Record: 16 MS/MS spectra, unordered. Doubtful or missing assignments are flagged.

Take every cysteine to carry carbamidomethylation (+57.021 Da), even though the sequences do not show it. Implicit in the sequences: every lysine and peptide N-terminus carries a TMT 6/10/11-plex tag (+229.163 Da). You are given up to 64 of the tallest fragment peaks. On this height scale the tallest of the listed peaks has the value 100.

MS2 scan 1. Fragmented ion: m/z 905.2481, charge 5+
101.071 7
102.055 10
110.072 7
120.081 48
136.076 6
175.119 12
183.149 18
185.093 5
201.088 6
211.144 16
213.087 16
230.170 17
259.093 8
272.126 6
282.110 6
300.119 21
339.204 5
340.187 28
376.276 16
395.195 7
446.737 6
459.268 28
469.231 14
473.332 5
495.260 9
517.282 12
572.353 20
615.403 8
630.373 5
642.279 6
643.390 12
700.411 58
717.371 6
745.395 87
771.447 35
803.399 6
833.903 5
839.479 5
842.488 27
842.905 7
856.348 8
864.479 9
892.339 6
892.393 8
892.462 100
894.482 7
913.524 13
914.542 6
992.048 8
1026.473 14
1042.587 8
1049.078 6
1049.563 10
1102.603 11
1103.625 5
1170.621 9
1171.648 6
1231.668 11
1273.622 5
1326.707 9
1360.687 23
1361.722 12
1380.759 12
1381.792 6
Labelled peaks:
ion	m/z
immonium Q	101.07
immonium E	102.06
immonium F	120.08
y1	175.12
int PL-CO	183.15
int PD-CO	185.09
int AE	201.09
int PL	211.14
int PD	213.09
whole tag	230.17
int EE	259.09
int AEA	272.13
int PLGA	339.20
int PLE	340.19
y4	459.27
int PLEE	469.23
b3	517.28
y5	572.35
b4	630.37
y6	643.39
y7	700.41
b5	745.40
y8	771.45
y9	842.49
b6	892.46
y10	913.52
b8	1102.60
y13	1170.62
b10	1360.69
y15	1380.76
Sequence: SAELDFPLEEPDS[Phospho]LGGDSGSLDEKDPLGAEAAAGALGQVR
Posterior probability: 0.35
Alternatives: SAELDFPLEEPDSLGGDS[Phospho]GSLDEKDPLGAEAAAGALGQVR 0.30; SAELDFPLEEPDSLGGDSGS[Phospho]LDEKDPLGAEAAAGALGQVR 0.25
The site of the modification is ambiguous.

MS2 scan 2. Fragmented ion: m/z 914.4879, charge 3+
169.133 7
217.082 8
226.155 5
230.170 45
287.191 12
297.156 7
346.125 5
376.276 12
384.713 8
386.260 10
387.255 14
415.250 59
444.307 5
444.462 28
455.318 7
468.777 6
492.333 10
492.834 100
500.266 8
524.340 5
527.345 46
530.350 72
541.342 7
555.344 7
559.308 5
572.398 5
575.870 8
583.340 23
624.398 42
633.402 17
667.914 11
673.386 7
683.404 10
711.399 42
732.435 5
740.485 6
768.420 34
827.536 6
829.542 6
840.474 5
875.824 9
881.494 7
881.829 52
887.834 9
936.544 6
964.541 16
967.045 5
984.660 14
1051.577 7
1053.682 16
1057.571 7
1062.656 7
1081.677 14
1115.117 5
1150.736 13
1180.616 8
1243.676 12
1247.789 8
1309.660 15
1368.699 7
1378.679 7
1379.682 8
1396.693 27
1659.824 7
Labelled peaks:
ion	m/z
int SE	217.08
whole tag	230.17
b1	287.19
int QPA	297.16
int SEE	346.13
y1	376.28
a2	387.26
b2	415.25
y4++	444.31
int PK	455.32
y5++	492.83
y6-H3PO4++	527.35
y3	530.35
a4	555.34
y7-H3PO4++	575.87
b4	583.34
y8-H3PO4++	624.40
y9-H3PO4++	667.91
y8++	673.39
a5	683.40
b5	711.40
y10-H3PO4++	732.44
b6	768.42
y12-H3PO4++	840.47
precursor-H3PO4+++	881.83
a8	936.54
b8	964.54
y15-H3PO4++	967.05
y5	984.66
b9	1051.58
y6-H3PO4	1053.68
b17-H3PO4++	1057.57
y18-H3PO4++	1115.12
y7-H3PO4	1150.74
b10	1180.62
y8-H3PO4	1247.79
b11	1309.66
a12	1368.70
b12-H2O	1378.68
b12-H2O M+1	1379.68
b12	1396.69
b15-H3PO4	1659.82
Sequence: GQPAQGPVSEESPPS[Phospho]PKPGK
Posterior probability: 0.99

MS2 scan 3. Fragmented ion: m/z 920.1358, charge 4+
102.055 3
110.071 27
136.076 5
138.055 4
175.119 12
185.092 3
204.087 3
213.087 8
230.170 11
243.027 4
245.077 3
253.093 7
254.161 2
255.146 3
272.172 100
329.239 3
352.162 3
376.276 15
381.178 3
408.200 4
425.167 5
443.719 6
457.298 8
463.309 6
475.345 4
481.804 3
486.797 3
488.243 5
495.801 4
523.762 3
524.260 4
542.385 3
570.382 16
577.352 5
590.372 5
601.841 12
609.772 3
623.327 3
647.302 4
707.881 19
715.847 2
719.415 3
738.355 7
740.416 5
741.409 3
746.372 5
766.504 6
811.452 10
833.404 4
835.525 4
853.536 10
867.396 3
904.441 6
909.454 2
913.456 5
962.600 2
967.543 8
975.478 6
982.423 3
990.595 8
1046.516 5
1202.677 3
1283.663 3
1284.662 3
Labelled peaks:
ion	m/z
immonium E	102.06
immonium H	110.07
immonium Y	136.08
y1	175.12
int PD-CO	185.09
int PD	213.09
whole tag	230.17
int ED	245.08
int HD	253.09
y2-H2O	254.16
y2-NH3	255.15
y2	272.17
b1	329.24
int DVH	352.16
int PDPD	425.17
b2	457.30
b7-H2O++	486.80
b7++	495.80
y4	524.26
a3	542.39
b3	570.38
b9++	601.84
y5	623.33
b11++	707.88
y6	738.36
b5	766.50
b6-H2O	835.53
b6	853.54
y7	867.40
a7	962.60
y8	982.42
b7	990.60
b9	1202.68
Sequence: VQIPVSHPDPDPVS[Phospho]DNEDDSY[Phospho]DEDVHDPR
Posterior probability: 0.35
Alternatives: VQIPVSHPDPDPVS[Phospho]DNEDDS[Phospho]YDEDVHDPR 0.35; VQIPVSHPDPDPVSDNEDDS[Phospho]Y[Phospho]DEDVHDPR 0.25
The site of the modification is ambiguous.

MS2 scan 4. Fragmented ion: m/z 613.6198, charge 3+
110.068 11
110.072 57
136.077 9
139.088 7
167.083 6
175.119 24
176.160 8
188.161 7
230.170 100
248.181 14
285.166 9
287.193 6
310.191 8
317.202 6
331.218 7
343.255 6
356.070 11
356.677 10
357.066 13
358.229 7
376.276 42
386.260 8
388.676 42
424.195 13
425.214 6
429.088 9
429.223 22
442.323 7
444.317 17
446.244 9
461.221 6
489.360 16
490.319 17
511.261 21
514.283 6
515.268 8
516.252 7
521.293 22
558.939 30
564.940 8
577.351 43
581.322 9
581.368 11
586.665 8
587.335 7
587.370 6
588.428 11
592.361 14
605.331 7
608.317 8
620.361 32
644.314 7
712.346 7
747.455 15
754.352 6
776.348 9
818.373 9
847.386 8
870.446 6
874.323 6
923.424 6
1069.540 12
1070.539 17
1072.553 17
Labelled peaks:
ion	m/z
whole tag	230.17
b1	317.20
y1	376.28
y2	490.32
b3-H3PO4	514.28
y3	577.35
y5	747.46
b5-H3PO4	776.35
b6-H3PO4	847.39
b5	874.32
Sequence: SQS[Phospho]M[Oxidation]DAM[Oxidation]GLSNK
Posterior probability: 0.95

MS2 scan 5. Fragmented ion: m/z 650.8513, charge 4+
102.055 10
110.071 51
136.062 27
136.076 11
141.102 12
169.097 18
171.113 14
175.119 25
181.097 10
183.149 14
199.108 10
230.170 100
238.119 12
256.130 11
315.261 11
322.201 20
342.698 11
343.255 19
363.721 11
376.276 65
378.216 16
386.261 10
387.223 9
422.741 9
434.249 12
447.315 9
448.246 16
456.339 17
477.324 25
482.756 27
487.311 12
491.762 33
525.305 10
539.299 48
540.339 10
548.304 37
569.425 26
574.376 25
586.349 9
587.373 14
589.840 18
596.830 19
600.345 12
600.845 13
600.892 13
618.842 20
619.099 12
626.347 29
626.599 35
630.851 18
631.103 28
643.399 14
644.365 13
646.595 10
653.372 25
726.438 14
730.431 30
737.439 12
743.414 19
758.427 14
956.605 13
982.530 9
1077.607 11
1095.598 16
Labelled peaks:
ion	m/z
immonium E	102.06
immonium H	110.07
int PA-CO	141.10
int PA	169.10
int PT-CO	171.11
int PT-H2O	181.10
int PT	199.11
whole tag	230.17
int PAS-H2O	238.12
int PAS	256.13
y4-H3PO4++	322.20
y1	376.28
b6++	448.25
y2	477.32
b7-H2O++	482.76
b7++	491.76
b8-H2O++	539.30
b8++	548.30
y3	574.38
b9++	596.83
y4-H3PO4	643.40
b10-H2O++	644.37
precursor-NH3++++	646.60
b10++	653.37
a5	730.43
b12-H2O++	743.41
b5	758.43
b8	1095.60
Sequence: ALEQSHSLPLPTPASTS[Phospho]PTK
Posterior probability: 0.95

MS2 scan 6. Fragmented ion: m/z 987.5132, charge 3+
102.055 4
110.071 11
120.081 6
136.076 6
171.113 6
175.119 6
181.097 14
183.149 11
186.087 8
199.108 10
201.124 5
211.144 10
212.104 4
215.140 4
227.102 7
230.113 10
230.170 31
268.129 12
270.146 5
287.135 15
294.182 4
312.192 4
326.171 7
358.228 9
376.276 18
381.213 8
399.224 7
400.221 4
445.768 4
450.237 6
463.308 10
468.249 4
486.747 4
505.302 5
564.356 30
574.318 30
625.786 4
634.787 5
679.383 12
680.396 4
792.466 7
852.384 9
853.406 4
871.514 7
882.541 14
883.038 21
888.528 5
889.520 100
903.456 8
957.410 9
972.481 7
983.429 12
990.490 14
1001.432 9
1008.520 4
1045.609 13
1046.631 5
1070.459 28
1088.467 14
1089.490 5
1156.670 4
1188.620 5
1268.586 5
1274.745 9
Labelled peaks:
ion	m/z
immonium F	120.08
int PT-CO	171.11
int PT-H2O	181.10
int PL-CO	183.15
int QG	186.09
int PT	199.11
int LS	201.12
int PL	211.14
int TQ-H2O	212.10
int TL	215.14
int TQ	230.11
whole tag	230.17
int TQG	287.14
int PTL-H2O	294.18
int PTL	312.19
int PLD	326.17
b1	358.23
y1	376.28
int SPTL	399.22
int ITQG	400.22
y2	463.31
b2	505.30
y3	564.36
b3-H3PO4	574.32
y4	679.38
y5	792.47
b5-H2O	852.38
y6-H2O	871.51
y6	889.52
b6-H3PO4	903.46
b6-H2O	983.43
b7-H3PO4	990.49
b6	1001.43
y8	1045.61
b7-H2O	1070.46
b7	1088.47
Sequence: QFS[Phospho]PTMSPTLSSITQGVPLDTSK
Posterior probability: 0.99

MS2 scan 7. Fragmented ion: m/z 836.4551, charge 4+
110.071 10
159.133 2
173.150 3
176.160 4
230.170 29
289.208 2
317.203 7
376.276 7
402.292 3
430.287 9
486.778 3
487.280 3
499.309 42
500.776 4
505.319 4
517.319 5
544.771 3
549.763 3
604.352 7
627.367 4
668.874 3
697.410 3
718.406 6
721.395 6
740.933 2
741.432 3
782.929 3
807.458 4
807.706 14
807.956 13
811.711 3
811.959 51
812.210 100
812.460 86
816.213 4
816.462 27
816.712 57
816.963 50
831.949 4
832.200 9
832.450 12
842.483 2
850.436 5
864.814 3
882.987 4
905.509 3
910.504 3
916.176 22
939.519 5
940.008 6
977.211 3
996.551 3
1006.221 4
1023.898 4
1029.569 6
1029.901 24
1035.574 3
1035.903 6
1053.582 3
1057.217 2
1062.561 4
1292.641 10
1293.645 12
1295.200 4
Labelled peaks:
ion	m/z
whole tag	230.17
a1	289.21
b1	317.20
y1	376.28
a2	402.29
b2	430.29
b3-H3PO4	499.31
y2	505.32
y6++	604.35
b8-H3PO4++	627.37
y7++	668.87
y8++	718.41
y4	721.40
b10-H3PO4++	740.93
b10-H3PO4++ M+1	741.43
y9++	782.93
precursor-H3PO4++++	811.96
precursor-H3PO4++++ M+1	812.21
precursor-H3PO4++++ M+2	812.46
precursor-H2O++++	831.95
precursor-NH3++++	832.20
precursor-NH3++++ M+1	832.45
y5	850.44
y16+++	864.81
y11++	882.99
b13-H3PO4++	905.51
y18+++	916.18
y12++	940.01
y13++	996.55
y14++	1053.58
Sequence: SLS[Phospho]PGKENINSLEVEKESEEK
Posterior probability: 0.99

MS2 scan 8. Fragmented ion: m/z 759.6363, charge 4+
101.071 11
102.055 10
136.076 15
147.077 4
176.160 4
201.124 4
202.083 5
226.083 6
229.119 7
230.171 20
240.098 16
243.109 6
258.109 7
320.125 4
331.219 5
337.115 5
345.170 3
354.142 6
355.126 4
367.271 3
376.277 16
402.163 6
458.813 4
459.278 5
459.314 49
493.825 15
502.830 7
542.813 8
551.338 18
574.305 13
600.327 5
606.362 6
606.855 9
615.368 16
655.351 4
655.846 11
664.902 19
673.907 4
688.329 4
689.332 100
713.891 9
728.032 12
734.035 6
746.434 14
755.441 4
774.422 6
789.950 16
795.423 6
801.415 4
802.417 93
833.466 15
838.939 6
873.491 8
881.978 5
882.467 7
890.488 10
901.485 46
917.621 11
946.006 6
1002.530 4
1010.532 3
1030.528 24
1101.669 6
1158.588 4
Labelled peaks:
ion	m/z
immonium Q	101.07
immonium E	102.06
immonium Y	136.08
int DL-CO	201.12
int NS	202.08
int DL	229.12
whole tag	230.17
int EQ-H2O	240.10
int QN	243.11
int EQ	258.11
b1	331.22
y2++	367.27
y1	376.28
b2	459.28
y4++	459.31
y5-H3PO4++	493.83
y5++	542.81
y6-H3PO4++	551.34
b3	574.31
y6++	600.33
y7-H3PO4++	615.37
y7-H2O++	655.35
y7-NH3++	655.85
y8-H3PO4++	664.90
b4	689.33
y8++	713.89
y9-H3PO4++	746.43
a5	774.42
y10-H3PO4++	789.95
y9++	795.42
b5	802.42
y11-H3PO4++	833.47
y10++	838.94
a6	873.49
y12-H3PO4++	890.49
b6	901.49
y4	917.62
a7	1002.53
b7	1030.53
y6-H3PO4	1101.67
b8	1158.59
Sequence: TQDDLVEQNSSYVQDS[Phospho]PSKK
Posterior probability: 0.99

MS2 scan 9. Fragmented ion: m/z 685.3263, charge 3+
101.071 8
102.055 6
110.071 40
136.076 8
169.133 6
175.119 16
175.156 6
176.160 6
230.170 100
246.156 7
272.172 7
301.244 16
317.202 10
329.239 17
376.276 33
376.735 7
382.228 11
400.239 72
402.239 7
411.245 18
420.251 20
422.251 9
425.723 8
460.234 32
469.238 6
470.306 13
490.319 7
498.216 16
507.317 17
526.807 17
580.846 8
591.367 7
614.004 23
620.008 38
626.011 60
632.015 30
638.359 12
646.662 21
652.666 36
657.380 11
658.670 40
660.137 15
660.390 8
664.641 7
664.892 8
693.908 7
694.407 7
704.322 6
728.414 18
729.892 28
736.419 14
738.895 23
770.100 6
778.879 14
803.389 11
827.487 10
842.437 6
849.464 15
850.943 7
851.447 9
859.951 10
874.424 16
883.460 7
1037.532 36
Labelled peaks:
ion	m/z
whole tag	230.17
b1	317.20
y1	376.28
b5-H3PO4++	376.74
b2-H3PO4	400.24
b5++	425.72
b6-H3PO4++	460.23
b2	498.22
y2	507.32
y3	638.36
precursor-H3PO4+++	652.67
y12-H3PO4++	729.89
y12++	778.88
y6	883.46
y8	1037.53
Sequence: ST[Phospho]PVRS[Phospho]PGGSTMMK
Posterior probability: 0.95

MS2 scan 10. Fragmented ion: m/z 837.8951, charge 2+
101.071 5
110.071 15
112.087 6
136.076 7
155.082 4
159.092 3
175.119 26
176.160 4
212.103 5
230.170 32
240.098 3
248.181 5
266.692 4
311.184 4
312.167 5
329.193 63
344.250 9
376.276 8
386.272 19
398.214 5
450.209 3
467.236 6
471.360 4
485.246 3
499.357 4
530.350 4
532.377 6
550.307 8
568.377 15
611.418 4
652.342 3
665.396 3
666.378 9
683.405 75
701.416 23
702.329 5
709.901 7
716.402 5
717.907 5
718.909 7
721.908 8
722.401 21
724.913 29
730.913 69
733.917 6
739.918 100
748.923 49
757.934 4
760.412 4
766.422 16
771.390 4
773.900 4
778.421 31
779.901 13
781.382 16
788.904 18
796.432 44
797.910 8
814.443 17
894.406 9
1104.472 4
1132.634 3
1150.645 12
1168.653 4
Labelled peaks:
ion	m/z
immonium R-NH3	112.09
y1	175.12
whole tag	230.17
y3-H2O	311.18
y3-NH3	312.17
y3	329.19
b1	386.27
y4-H3PO4	398.21
a2	471.36
y5-H3PO4	485.25
b2	499.36
b3-H3PO4	568.38
b4-H3PO4	683.41
b4	781.38
precursor-H3PO4++	788.90
y8-H3PO4	796.43
y8	894.41
Sequence: RIS[Phospho]DPLTSS[Phospho]PGR
Posterior probability: 0.95

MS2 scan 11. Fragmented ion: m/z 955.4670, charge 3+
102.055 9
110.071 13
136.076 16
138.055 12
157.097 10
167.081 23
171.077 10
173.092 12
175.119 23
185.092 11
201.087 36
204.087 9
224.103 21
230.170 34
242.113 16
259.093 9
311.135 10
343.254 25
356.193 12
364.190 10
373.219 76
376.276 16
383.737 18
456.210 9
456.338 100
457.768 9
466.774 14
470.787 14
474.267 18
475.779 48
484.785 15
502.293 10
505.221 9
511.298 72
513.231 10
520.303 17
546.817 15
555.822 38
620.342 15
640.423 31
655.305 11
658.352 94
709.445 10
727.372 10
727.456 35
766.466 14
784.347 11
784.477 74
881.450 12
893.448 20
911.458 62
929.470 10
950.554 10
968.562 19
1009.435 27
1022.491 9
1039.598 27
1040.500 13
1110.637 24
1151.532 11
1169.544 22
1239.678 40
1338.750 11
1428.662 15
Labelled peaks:
ion	m/z
immonium E	102.06
int PS-CO	157.10
int PS-H2O	167.08
int TA	173.09
y1	175.12
int PS	185.09
int AE	201.09
int SGP-H2O	224.10
whole tag	230.17
int SGP	242.11
int EE	259.09
b1	343.25
y3-NH3	356.19
y7-H3PO4++	364.19
y3	373.22
int PSAAE	456.21
b2	456.34
y4	474.27
y9++	505.22
int PSSGPS	513.23
b4	640.42
y6	658.35
b5-H2O	709.45
y7-H3PO4	727.37
b5	727.46
b6-H2O	766.47
b6	784.48
y9-H3PO4	911.46
b8-H2O	950.55
b8	968.56
y9	1009.44
b9	1039.60
y10-H3PO4	1040.50
b10	1110.64
y11-H3PO4	1169.54
b11	1239.68
b12	1338.75
y14-H3PO4	1428.66
Sequence: LLPSSGPSAAEVSTAEEPSS[Phospho]PSTPTR
Posterior probability: 0.95

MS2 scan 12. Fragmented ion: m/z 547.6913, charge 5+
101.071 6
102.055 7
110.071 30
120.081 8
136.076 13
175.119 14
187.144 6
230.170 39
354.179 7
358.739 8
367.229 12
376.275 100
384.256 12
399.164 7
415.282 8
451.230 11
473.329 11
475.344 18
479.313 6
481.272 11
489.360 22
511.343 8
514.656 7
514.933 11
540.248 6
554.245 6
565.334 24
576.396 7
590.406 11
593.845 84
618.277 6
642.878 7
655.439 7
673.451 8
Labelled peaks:
ion	m/z
immonium Q	101.07
immonium E	102.06
whole tag	230.17
b2++	358.74
y1	376.28
b3++	415.28
y2	475.34
b4++	479.31
b6++	565.33
y3	576.40
b7++	593.85
y4-H2O	655.44
y4	673.45
Sequence: KEIQGDGPPSS[Phospho]PTNDPTVK
Posterior probability: 0.70
Alternatives: KEIQGDGPPS[Phospho]SPTNDPTVK 0.20; KEIQGDGPPSSPT[Phospho]NDPTVK 0.10
The site of the modification is ambiguous.

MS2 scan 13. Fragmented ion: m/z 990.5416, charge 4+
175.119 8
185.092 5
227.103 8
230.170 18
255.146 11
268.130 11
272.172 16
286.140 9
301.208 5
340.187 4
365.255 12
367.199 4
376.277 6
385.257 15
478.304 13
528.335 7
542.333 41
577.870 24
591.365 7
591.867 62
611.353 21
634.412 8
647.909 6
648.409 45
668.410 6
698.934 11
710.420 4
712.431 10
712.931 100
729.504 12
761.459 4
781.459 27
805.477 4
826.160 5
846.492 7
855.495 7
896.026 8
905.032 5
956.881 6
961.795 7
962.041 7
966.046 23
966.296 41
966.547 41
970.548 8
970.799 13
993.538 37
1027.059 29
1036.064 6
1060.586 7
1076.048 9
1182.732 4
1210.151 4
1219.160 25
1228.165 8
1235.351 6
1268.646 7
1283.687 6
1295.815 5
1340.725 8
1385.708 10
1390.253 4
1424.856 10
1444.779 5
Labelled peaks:
ion	m/z
y1	175.12
int PS	185.09
int PE	227.10
whole tag	230.17
y2-NH3	255.15
int PST-H2O	268.13
y2	272.17
int PST	286.14
b1	301.21
int LEP	340.19
b3++	365.26
y3	385.26
b5++	478.30
b6++	542.33
b7++	591.87
y5	611.35
b8++	648.41
int PSTLLR	668.41
y6	710.42
b9++	712.93
b3	729.50
b10++	761.46
y7	781.46
b19+++	826.16
b12-H2O++	846.49
b12++	855.50
b13-H2O++	896.03
b13++	905.03
precursor-H3PO4++++	966.05
precursor-H3PO4++++ M+1	966.30
precursor-H3PO4++++ M+2	966.55
y9	993.54
y19-H3PO4++	1027.06
y19++	1076.05
b7	1182.73
y23-H3PO4++	1219.16
y24-H3PO4++	1283.69
b8	1295.82
y13-H3PO4	1385.71
b9	1424.86
Sequence: AAKPEQVLEPSTVPSTLLRPPES[Phospho]PDAVPEIPR
Posterior probability: 0.95

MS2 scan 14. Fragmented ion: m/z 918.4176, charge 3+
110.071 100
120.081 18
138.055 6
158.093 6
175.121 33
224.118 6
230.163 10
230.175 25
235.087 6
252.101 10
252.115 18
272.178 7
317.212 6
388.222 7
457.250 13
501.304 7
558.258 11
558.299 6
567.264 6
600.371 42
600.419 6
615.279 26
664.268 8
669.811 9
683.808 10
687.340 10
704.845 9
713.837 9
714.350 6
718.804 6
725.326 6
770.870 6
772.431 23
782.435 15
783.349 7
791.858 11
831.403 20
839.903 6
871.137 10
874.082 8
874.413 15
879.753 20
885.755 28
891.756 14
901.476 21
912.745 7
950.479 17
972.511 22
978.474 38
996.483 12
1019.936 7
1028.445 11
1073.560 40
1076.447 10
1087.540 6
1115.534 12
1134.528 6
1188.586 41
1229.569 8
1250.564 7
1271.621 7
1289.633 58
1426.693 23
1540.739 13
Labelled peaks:
ion	m/z
immonium H	110.07
immonium F	120.08
y1-NH3	158.09
y1	175.12
y14-H2O++	704.85
y15++	770.87
y8	772.43
b13-H3PO4++	791.86
b7-H3PO4	831.40
precursor-H3PO4+++	885.76
y9	901.48
precursor-NH3+++	912.75
y10	972.51
b8-H3PO4	978.47
b18-H3PO4++	1028.45
y11	1073.56
b8	1076.45
b9-H3PO4	1115.53
b20-H3PO4++	1134.53
y12	1188.59
b10-H3PO4	1229.57
y13-H2O	1271.62
y13	1289.63
y14	1426.69
y15	1540.74
Sequence: S[Phospho]ASTESGFHNHTDTAEGDVLAAAR
Posterior probability: 0.65
Alternatives: SAS[Phospho]TESGFHNHTDTAEGDVLAAAR 0.10; SASTES[Phospho]GFHNHTDTAEGDVLAAAR 0.10; SAST[Phospho]ESGFHNHTDTAEGDVLAAAR 0.10
The site of the modification is ambiguous.

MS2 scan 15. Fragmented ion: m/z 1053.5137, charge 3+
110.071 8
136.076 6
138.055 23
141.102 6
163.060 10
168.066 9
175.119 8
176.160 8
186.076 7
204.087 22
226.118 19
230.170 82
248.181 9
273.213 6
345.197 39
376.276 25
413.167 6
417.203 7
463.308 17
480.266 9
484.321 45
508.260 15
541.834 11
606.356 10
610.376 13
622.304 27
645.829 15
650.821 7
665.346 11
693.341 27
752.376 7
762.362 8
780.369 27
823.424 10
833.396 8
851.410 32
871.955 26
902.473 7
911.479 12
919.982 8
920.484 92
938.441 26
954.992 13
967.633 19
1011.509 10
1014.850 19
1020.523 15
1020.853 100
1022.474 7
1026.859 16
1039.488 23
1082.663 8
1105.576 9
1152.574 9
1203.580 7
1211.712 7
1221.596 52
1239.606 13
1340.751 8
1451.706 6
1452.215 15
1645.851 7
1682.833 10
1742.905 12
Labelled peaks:
ion	m/z
immonium Y	136.08
whole tag	230.17
b1	345.20
y1	376.28
y2	463.31
a2	480.27
y4++	484.32
b2	508.26
y5++	541.83
y6++	606.36
y3	610.38
b3	622.30
a4	665.35
b4	693.34
a5	752.38
b5-H2O	762.36
b5	780.37
y10++	823.42
b6-H2O	833.40
b6	851.41
y11++	871.96
y12-H2O++	911.48
y12++	920.48
b7	938.44
y13-H3PO4++	954.99
y4	967.63
precursor-H3PO4+++	1020.85
b8	1039.49
y5	1082.66
y16-H3PO4++	1105.58
b9	1152.57
y6	1211.71
b10-H3PO4	1221.60
y7	1340.75
y10	1645.85
y11	1742.91
Sequence: DYNASASTIS[Phospho]PPSSMEEDKFSK
Posterior probability: 0.99

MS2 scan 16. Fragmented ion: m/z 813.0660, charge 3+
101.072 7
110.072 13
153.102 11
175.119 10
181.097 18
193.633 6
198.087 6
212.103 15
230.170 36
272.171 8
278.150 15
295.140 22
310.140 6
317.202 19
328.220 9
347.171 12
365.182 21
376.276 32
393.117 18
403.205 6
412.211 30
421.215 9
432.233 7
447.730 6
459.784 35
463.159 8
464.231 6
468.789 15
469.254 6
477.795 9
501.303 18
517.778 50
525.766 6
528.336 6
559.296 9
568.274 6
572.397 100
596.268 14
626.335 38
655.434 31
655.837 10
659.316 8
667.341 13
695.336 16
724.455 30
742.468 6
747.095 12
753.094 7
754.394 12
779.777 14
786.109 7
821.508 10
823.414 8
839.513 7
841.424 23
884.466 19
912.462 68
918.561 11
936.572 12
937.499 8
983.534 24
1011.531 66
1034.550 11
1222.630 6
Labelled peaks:
ion	m/z
immonium Q	101.07
int PN	212.10
whole tag	230.17
int PPD	310.14
b1	317.20
y4-H3PO4++	328.22
y1	376.28
int PNT[Phospho]	393.12
y5-NH3++	412.21
int T[Phospho]PPS	463.16
y7-H3PO4++	468.79
y6++	469.25
y7++	517.78
y8-H3PO4++	559.30
y3	572.40
int PPDQSA	596.27
b4	626.34
y4-H3PO4	655.43
y5-H3PO4	742.47
b5	754.39
b6-H2O	823.41
y6-H3PO4	839.51
b6	841.42
a7	884.47
b7	912.46
y7-H3PO4	936.57
y6	937.50
a8	983.53
b8	1011.53
y7	1034.55
b10	1222.63
Sequence: SPPDQSAVPNT[Phospho]PPST[Phospho]PVK
Posterior probability: 0.98

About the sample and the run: organism=Rattus norvegicus. Proteolytic enzyme: trypsin. Recorded on LTQ Orbitrap Elite.